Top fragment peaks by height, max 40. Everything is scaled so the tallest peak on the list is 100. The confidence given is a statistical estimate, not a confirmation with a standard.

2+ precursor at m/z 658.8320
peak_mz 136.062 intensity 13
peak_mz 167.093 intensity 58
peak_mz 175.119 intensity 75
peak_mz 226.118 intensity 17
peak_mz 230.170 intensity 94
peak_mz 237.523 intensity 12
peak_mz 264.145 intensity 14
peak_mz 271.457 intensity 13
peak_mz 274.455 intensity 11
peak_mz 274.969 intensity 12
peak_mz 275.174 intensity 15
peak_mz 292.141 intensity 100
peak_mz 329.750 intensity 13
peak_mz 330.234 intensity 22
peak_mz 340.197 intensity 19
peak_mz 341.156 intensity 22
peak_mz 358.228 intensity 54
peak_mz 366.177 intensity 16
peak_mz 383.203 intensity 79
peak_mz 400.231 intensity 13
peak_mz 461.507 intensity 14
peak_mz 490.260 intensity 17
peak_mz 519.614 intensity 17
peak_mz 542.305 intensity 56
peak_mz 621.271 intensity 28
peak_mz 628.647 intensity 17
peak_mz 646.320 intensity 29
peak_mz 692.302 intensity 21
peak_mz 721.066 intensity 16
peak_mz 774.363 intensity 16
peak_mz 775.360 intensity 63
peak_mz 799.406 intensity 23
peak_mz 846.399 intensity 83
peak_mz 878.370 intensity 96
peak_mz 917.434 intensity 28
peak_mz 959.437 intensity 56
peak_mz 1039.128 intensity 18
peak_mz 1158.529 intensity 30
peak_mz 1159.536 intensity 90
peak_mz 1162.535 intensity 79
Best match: (tmt)-QC(cam)GAEAAPQR [0.99]
Mods: a TMT 6/10/11-plex tag on the N-terminus and carbamidomethylation on C2
Molecular formula: C50[13C]4H90N17[15N]O18S
Monoisotopic mass: 1315.6506 Da
Intensity explained: 48%
Bond coverage: 7 of 9
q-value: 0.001
From protein: Scm-like with four MBT domains protein 1 (SFMBT1, Q9UHJ3)
Position in protein: 364-373
Taxon: Homo sapiens
Precursor neutral mass: 1315.649 Da
Marked peaks: tag ion at 230.170 | b6 at 846.399 | y3-17 at 383.203 | y1 at 175.119 | b5 at 775.360 | y9 at 959.437 | y5 at 542.305 | b1 at 358.228 | b4 at 646.320 | b7 at 917.434 | y8 at 799.406 | a1 at 330.234 | a2 at 490.260 | int(PQ) at 226.118 | y3 at 400.231

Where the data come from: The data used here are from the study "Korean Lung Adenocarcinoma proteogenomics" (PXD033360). Derived from Homo sapiens. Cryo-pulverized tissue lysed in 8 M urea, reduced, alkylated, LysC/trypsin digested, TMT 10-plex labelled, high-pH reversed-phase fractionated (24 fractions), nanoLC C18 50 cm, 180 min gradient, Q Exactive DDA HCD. Enzymatic digestion was performed using trypsin. Setup: Q Exactive, HCD.